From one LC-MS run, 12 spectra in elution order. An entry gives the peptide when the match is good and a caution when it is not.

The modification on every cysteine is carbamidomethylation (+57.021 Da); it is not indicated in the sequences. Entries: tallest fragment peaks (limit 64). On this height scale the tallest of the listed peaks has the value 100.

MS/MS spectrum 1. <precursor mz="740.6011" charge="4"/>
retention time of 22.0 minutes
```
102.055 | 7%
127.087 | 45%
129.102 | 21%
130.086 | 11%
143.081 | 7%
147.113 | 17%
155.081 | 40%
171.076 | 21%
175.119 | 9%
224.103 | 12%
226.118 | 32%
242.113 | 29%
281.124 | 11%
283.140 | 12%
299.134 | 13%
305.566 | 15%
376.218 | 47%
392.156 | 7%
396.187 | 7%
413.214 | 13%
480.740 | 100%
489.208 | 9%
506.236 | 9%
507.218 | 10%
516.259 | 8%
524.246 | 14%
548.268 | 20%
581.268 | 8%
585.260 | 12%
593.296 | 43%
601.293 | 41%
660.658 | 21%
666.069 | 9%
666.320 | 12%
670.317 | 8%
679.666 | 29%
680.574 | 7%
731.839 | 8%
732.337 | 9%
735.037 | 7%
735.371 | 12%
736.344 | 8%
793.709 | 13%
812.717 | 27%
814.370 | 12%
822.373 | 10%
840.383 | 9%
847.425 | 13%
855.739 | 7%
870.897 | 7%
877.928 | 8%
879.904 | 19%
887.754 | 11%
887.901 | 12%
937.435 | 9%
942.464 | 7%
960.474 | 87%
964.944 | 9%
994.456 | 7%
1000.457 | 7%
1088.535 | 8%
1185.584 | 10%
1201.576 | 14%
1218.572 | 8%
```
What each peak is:
y1 +K	147.11
y4 +TGA	376.22
y6 +GD	548.27
y9 +GNK	847.43
y10 +P(ox)	960.47
y10++	480.74
y11++ +A	516.26
y12 +G	1088.54
y13 +P(ox)	1201.58
y13++	601.29
y26+++	793.71
y27++ +G	1218.57
y27+++	812.72
y29+++ +PQ	887.75
b2 +GP	155.08
b3 +S	242.11
b4 +G	299.13
b5 +P	396.19
b6 +Q	524.25
b7 +G	581.27
b10 +PSG	822.37
b20++	879.90
b22++ +P(ox)G	964.94
b23++ +A	1000.46
y1-H2O	129.10
y1-NH3	130.09
y10-H2O	942.46
y18-H2O++	814.37
b3-H2O	224.10
b4-H2O	281.12
b6-H2O	506.24
b6-NH3	507.22
b20-H2O++	870.90
a2	127.09
precursor-NH3++++	736.34
int. P(ox)G-CO	143.08
int. P(ox)G	171.08
int. PQ	226.12
int. GPQ	283.14
int. P(ox)GNK	413.21
int. P(ox)GNKGD	585.26
imm E	102.06
Plausible peptides: {"GPSGPQGPSGPP(ox)GPKGNSGEP(ox)GAP(ox)GNKGDTGAK": 0.60, "anything else": 0.40}

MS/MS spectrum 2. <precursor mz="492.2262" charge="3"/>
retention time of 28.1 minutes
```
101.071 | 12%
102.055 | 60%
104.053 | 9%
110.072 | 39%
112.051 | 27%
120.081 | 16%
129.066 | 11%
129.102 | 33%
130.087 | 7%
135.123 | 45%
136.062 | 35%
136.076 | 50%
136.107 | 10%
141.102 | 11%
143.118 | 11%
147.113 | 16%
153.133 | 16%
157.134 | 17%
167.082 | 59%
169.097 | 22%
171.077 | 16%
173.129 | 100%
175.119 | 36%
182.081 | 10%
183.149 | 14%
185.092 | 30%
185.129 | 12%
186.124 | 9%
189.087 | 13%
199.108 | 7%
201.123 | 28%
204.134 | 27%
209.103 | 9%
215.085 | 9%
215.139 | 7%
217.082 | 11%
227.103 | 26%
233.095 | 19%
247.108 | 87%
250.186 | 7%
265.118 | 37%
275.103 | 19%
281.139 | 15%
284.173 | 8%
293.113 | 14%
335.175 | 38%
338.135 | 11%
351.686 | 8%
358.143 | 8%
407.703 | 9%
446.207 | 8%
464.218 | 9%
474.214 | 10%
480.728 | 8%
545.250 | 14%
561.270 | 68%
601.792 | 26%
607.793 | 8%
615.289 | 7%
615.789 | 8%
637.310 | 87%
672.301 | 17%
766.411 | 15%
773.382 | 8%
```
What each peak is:
y1 +Y	182.08
y7++	474.21
y10++ +PAV	607.79
b3 +EMP	358.14
y2-NH3	293.11
a1	102.06
a2	233.10
imm Q	101.07
imm M	104.05
imm H	110.07
imm Y	136.08
Plausible peptides: {"EMPAVHEQKDQY": 0.50, "anything else": 0.50}

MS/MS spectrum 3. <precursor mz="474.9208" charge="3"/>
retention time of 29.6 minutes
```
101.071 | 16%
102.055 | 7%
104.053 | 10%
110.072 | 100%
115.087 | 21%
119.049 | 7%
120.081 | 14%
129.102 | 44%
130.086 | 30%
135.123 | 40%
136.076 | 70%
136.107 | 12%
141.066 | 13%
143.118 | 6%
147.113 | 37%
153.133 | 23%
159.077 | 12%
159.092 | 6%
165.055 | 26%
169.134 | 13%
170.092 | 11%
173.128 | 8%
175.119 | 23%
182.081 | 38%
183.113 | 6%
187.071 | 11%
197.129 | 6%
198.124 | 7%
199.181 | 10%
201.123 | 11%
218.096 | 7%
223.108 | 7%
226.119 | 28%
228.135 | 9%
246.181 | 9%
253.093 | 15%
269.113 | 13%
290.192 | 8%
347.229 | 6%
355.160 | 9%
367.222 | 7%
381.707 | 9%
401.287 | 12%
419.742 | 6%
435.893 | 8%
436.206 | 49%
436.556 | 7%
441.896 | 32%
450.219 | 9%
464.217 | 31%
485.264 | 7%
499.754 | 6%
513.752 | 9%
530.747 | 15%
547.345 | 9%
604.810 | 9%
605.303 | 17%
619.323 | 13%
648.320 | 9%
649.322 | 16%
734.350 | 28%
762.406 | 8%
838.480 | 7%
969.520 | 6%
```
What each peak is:
y1 +K	147.11
y2 +V	246.18
y3 +T	347.23
y5 +TV	547.35
y8 +GPH	838.48
y8++	419.74
y9 +M	969.52
y9++	485.26
y12+++ +PQE	441.90
b2 +VP	197.13
y1-H2O	129.10
y1-NH3	130.09
y11-H2O++	604.81
y11-NH3++	605.30
a2	169.13
int. PQE	355.16
imm Q	101.07
imm E	102.06
imm M	104.05
imm H	110.07
Plausible peptides: {"VPQEMGPHTVTVK": 0.99}
Intensity explained: 35%; Order not shown by the fragments: Q3-E4, G6-H8, T9-V10

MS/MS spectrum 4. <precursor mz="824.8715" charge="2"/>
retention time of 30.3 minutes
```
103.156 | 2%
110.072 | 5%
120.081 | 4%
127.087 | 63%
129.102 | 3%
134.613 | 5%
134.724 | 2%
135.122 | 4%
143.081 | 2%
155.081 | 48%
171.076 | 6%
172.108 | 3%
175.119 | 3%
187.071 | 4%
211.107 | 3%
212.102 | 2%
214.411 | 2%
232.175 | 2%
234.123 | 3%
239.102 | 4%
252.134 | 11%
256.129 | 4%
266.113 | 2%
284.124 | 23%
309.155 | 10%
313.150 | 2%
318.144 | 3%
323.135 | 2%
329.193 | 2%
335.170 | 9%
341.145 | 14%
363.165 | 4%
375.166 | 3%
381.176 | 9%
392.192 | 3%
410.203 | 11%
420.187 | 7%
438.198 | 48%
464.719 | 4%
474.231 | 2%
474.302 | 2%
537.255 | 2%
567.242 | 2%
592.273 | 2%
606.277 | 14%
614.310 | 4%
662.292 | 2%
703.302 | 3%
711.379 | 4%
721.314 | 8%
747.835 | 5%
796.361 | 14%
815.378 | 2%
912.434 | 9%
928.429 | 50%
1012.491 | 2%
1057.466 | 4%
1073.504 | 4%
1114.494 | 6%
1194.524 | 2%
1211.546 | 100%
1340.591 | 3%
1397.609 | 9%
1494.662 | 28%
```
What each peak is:
y1 +R	175.12
y3 +GP	329.19
y6 +GPM	614.31
y9 +GGS	815.38
y10 +P(ox)	928.43
y10++	464.72
y11 +E	1057.47
y12 +G	1114.49
y13 +P	1211.55
y13++	606.28
y14 +E	1340.59
y15 +G	1397.61
y16 +P	1494.66
y16++	747.84
y17++ +P	796.36
b2 +GP	155.08
b3 +P	252.13
b4 +G	309.16
b5 +E	438.20
b7 +PG	592.27
b8 +E	721.31
y13-NH3	1194.52
b3-H2O	234.12
b5-H2O	420.19
b8-H2O	703.30
a2	127.09
a5	410.20
int. P(ox)G-CO	143.08
int. P(ox)G	171.08
int. GE	187.07
int. PGE-H2O	266.11
int. PGE	284.12
int. GEPG	341.15
int. PPGE	381.18
int. PGEPGE	567.24
Plausible peptides: {"GPPGEPGEP(ox)GGSGPMGPR": 0.99}
Intensity explained: 85%; Order not shown by the fragments: G10-S12, G13-M15, G16-P17

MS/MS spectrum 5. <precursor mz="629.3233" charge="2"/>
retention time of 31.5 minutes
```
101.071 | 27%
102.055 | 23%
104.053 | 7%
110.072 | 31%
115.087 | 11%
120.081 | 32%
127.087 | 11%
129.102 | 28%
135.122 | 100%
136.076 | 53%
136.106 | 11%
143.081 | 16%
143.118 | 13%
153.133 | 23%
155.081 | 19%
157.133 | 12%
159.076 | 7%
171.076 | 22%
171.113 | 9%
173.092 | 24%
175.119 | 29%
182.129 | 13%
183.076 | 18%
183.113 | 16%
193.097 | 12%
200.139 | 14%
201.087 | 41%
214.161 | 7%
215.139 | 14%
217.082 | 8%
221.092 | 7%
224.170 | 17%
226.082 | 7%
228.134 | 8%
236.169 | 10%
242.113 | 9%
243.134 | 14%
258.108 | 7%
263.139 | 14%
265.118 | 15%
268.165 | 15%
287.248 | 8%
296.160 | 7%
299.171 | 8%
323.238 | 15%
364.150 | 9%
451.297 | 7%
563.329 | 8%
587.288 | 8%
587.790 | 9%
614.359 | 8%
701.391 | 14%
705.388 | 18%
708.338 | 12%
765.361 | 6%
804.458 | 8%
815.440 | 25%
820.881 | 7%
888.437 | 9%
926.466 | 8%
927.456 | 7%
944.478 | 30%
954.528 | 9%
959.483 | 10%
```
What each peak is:
y1 +K(+6)	153.13
y2 +A	224.17
y3 +V	323.24
y4 +Q	451.30
y5 +Y	614.36
y6 +S	701.39
y7 +N	815.44
y8 +E	944.48
b2 +EA	201.09
y1-H2O	135.12
y1-NH3	136.11
y5-NH3++	299.17
y8-H2O	926.47
y8-NH3	927.46
b2-H2O	183.08
b3-H2O	296.16
a1	102.06
a2	173.09
imm Q	101.07
imm Y	136.08
Plausible peptides: {"EAIENSYQVAK(+6)": 0.99}
Intensity explained: 46%; Order not shown by the fragments: E1-A2

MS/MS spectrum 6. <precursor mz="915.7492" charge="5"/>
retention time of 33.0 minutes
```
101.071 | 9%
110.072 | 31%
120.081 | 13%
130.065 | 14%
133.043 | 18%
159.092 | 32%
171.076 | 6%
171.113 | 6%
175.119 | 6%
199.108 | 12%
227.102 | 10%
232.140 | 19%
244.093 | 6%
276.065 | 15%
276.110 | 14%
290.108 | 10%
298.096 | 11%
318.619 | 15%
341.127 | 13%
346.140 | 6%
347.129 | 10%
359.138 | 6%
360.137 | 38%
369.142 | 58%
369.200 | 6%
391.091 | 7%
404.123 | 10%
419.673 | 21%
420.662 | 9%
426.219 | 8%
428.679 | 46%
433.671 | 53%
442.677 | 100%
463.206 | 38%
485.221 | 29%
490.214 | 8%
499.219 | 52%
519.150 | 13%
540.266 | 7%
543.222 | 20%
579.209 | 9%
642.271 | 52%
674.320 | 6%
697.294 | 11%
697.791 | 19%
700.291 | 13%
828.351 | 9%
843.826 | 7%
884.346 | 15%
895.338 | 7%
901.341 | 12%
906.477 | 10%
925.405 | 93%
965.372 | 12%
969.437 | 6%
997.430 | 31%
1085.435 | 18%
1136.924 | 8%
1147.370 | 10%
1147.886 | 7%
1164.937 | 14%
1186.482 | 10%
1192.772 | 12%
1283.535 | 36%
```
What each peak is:
y1 +R	175.12
y2 +G	232.14
y3 +H	369.20
y4 +G	426.22
y5 +N	540.27
y6 +C	700.29
y8 +GA	828.35
y9 +P	925.41
y9++	463.21
y10 +C	1085.44
y10++	543.22
y11 +T	1186.48
y12 +P	1283.54
y12++	642.27
y15++ +CDQ	843.83
y16++ +D	901.34
y18++ +GA	965.37
y31+++	1192.77
b2 +HC	298.10
b5 +SGH	579.21
b5++	290.11
b6++ +G	318.62
b7++ +T	369.14
b8 +F	884.35
b8++	442.68
b9 +L	997.43
b9++	499.22
b20++	1164.94
y13-H2O++	697.29
y13-NH3++	697.79
b7-H2O++	360.14
b8-H2O++	433.67
b9-H2O++	490.21
a9	969.44
int. PT-CO	171.11
int. PT	199.11
int. PE	227.10
int. DQ	244.09
int. CD	276.07
int. PTC-H2O	341.13
int. PTC	359.14
int. DCD	391.09
int. CDQ	404.12
int. DCDQ	519.15
imm Q	101.07
imm H	110.07
imm F	120.08
imm C(cam)	133.04
imm W	159.09
Plausible peptides: {"HCSGHGTFLPETCSCHCDQGWEGADCDQPTCPGACNGHGR as its M+2 isotope": 0.98}
Intensity explained: 84%; Order not shown by the fragments: H1-C2, S3-H5, P10-G20, W21-E22, G23-A24, C26-Q28, G33-A34

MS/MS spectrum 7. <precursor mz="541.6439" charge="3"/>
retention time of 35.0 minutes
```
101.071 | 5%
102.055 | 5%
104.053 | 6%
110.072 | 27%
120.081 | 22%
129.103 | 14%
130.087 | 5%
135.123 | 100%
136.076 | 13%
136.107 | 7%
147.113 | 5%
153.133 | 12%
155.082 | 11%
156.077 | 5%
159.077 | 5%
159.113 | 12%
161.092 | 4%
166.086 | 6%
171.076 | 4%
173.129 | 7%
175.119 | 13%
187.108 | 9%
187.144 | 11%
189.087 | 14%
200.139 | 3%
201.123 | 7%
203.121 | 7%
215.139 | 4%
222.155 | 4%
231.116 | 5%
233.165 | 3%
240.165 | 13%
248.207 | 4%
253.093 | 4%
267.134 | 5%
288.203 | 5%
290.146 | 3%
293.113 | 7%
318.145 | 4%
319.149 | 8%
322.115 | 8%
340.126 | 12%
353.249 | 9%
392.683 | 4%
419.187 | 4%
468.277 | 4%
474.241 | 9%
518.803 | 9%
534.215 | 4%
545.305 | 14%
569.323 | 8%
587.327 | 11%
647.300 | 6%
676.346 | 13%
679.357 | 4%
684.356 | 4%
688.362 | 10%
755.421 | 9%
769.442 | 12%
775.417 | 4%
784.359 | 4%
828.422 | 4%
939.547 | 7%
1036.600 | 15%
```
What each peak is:
y1 +K(+6)	153.13
y2 +S	240.17
y3 +L	353.25
y4 +D	468.28
y5 +T	569.32
y7 +SI	769.44
y9 +GI	939.55
y10 +P	1036.60
y10++	518.80
y13++ +SDH	688.36
y14++ +K(+6)	755.42
b2 +IK(+6)	248.21
b5 +SDH	587.33
y1-H2O	135.12
y1-NH3	136.11
y2-H2O	222.16
y13-H2O++	679.36
int. SDH-H2O	322.12
int. SDH	340.13
int. K(+6)SDH	474.24
imm H	110.07
Plausible peptides: {"IK(+6)SDHPGISITDLSK(+6)": 0.99}
Intensity explained: 49%; Order not shown by the fragments: S3-H5, G7-I8, S9-I10

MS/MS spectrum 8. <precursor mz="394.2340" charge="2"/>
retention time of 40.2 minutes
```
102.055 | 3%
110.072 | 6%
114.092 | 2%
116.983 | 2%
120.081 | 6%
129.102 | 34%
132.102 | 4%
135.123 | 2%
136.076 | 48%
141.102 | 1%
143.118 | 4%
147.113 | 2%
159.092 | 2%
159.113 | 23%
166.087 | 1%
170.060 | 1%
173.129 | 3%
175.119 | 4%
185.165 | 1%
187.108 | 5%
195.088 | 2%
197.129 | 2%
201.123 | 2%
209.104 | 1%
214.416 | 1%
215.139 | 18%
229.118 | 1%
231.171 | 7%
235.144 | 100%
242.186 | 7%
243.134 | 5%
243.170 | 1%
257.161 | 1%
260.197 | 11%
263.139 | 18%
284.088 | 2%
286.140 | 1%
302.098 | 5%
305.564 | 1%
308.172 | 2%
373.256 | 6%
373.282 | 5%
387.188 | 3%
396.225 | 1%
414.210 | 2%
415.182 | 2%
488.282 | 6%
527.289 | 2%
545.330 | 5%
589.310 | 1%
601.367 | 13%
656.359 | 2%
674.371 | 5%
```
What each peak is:
y1 +L	132.10
y2 +K	260.20
y3 +L	373.28
y5 +GD	545.33
y6 +E	674.37
b2 +LE	243.13
b4 +GD	415.18
b6 +LK	656.36
y1-H2O	114.09
y2-H2O	242.19
y2-NH3	243.17
a2	215.14
a4	387.19
imm E	102.06
Plausible peptides: {"LEGDLKL": 0.85, "anything else": 0.15}
Intensity explained: 18%; Order not shown by the fragments: G3-D4

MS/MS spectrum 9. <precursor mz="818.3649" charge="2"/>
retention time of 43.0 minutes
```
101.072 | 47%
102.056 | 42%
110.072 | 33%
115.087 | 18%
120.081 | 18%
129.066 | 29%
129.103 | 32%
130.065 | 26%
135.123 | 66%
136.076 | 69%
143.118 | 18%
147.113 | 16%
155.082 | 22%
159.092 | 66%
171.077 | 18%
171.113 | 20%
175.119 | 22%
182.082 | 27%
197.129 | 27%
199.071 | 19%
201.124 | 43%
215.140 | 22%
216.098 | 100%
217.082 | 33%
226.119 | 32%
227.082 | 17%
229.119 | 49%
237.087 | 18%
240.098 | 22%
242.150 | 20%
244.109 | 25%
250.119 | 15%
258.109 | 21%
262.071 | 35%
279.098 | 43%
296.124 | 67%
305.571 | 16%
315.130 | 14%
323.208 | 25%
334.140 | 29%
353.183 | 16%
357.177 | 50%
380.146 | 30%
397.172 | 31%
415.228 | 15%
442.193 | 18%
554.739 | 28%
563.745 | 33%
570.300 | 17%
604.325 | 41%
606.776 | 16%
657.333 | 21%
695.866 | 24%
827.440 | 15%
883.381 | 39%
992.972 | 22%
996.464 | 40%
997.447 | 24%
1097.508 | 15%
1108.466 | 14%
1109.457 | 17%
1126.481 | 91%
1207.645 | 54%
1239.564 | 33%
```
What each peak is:
y1 +Y	182.08
y2 +N	296.12
y3 +T	397.17
b2 +WG	244.11
b10	997.45
b11 +E	1126.48
b11++	563.75
b12 +I	1239.56
y2-NH3	279.10
y3-NH3	380.15
b11-H2O	1108.47
b11-NH3	1109.46
b11-H2O++	554.74
int. PPK	323.21
imm E	102.06
imm Y	136.08
imm W	159.09
Plausible peptides: {"WGPPKDDGGSEITNY": 0.90}
Intensity explained: 34%; Order not shown by the fragments: W1-G2, P3-S10

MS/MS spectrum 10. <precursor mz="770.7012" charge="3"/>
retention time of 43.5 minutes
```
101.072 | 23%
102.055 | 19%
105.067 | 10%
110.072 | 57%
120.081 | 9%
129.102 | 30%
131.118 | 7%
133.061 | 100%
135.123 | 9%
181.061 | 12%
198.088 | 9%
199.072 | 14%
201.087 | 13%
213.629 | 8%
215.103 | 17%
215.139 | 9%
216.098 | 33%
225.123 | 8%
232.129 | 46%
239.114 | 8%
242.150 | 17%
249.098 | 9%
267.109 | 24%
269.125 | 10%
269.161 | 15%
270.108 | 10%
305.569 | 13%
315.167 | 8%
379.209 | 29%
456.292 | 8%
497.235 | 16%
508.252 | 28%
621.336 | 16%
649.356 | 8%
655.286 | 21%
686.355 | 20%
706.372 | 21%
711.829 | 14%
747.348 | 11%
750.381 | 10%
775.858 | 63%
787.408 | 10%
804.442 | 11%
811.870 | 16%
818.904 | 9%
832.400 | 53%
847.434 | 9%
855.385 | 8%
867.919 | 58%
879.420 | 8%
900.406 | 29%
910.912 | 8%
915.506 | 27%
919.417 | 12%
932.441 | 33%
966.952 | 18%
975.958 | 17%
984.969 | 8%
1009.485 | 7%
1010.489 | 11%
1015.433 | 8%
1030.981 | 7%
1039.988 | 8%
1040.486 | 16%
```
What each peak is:
y1 +N	133.06
y2 +V	232.13
b2 +IQ	242.15
b3 +H	379.21
b4 +E	508.25
b5 +L	621.34
b6 +E	750.38
b7 +E	879.42
b13++	775.86
b14++ +I	832.40
b15++ +A	867.92
b16++ +E	932.44
b17++ +S	975.96
b18++ +Q	1039.99
y2-NH3	215.10
b2-NH3	225.12
b17-H2O++	966.95
b18-H2O++	1030.98
int. SQ-H2O	198.09
int. EA	201.09
int. SQ	216.10
int. HE-CO	239.11
int. HE-H2O	249.10
int. HE	267.11
int. SQV	315.17
imm Q	101.07
imm E	102.06
imm H	110.07
b18++ 13C	1040.49
Plausible peptides: {"IQHELEEAEERADIAESQVN": 0.50, "LQHELEEAEERADIAESQVN": 0.50}
I/L variants: identical fragment masses.

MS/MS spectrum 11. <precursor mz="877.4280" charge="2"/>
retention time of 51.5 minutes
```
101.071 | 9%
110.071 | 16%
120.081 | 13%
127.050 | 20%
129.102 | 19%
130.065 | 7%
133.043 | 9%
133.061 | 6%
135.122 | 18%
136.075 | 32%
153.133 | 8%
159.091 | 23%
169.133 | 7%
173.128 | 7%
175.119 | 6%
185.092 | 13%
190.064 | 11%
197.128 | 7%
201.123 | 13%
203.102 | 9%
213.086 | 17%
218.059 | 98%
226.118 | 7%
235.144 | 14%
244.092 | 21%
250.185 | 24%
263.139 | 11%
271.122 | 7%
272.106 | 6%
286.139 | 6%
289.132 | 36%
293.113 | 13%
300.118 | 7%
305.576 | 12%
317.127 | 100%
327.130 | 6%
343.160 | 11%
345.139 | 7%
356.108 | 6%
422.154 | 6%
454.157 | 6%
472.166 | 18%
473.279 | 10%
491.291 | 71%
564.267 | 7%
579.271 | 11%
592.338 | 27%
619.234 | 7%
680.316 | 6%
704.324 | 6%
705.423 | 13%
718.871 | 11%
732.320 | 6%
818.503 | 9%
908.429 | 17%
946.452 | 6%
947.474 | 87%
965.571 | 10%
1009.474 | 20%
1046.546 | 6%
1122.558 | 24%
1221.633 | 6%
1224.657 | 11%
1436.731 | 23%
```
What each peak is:
y5	564.27
y8 +GMR	908.43
y9 +T	1009.47
y10 +L	1122.56
y11 +V	1221.63
b2 +DQ	244.09
b3 +T	345.14
y2-H2O	293.11
b3-H2O	327.13
imm Q	101.07
imm Y	136.08
Plausible peptides: {"DQTSTVLTGMRPGVEY": 0.90}
Intensity explained: 15%; Order not shown by the fragments: D1-Q2, S4-T5, G9-R11, P12-Y16

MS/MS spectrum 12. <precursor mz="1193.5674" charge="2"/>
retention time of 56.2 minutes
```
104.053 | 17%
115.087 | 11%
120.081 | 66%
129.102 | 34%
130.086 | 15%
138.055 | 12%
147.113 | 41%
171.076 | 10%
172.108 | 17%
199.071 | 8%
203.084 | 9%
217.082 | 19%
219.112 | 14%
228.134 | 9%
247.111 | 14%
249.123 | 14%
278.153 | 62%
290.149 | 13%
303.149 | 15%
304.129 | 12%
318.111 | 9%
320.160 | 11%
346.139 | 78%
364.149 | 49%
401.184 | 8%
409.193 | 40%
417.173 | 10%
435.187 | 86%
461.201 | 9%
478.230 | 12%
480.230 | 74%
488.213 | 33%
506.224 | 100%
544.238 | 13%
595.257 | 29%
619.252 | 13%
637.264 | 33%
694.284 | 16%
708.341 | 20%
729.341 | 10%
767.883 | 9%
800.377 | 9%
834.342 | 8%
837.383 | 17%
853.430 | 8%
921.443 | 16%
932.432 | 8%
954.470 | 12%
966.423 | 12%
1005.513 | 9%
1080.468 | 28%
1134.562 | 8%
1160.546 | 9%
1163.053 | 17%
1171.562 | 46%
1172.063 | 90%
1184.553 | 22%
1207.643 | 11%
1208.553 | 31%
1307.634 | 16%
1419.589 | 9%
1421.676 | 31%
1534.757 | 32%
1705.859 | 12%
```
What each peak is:
y1 +K	147.11
y2 +M	278.15
y3 +M	409.19
y4 +A	480.23
y5 +D	595.26
y6 +L	708.34
y7 +E	837.38
y8 +E	966.42
y9 +N	1080.47
y10 +K	1208.55
y11 +V	1307.63
b2 +DT	217.08
b3 +F	364.15
b4 +A	435.19
b5 +A	506.22
b6 +M	637.26
b7 +G	694.28
y1-H2O	129.10
y1-NH3	130.09
b2-H2O	199.07
b3-H2O	346.14
b4-H2O	417.17
b5-H2O	488.21
b6-H2O	619.25
b11-NH3	1160.55
a5	478.23
precursor-NH3++	1184.55
int. AM	203.08
int. FA	219.11
int. TF	249.12
int. FAA	290.15
int. DAM	318.11
int. TFA	320.16
imm M	104.05
imm F	120.08
Plausible peptides: {"DTFAAMGRLN(deam)VKNEELDAMMK as its M+1 isotope": 0.65, "DTFAAMGRLNVKNEELDAMMK as its M+2 isotope": 0.25}
A deamidated peptide is hard to tell from a heavier isotope of the unmodified one.

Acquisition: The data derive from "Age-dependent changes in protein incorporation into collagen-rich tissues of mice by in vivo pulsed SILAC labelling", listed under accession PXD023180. Taxonomy: Mus musculus. The sample: treatment: pulsed SILAC heavy lysine diet. The digestion used trypsin. Dissociation method: HCD.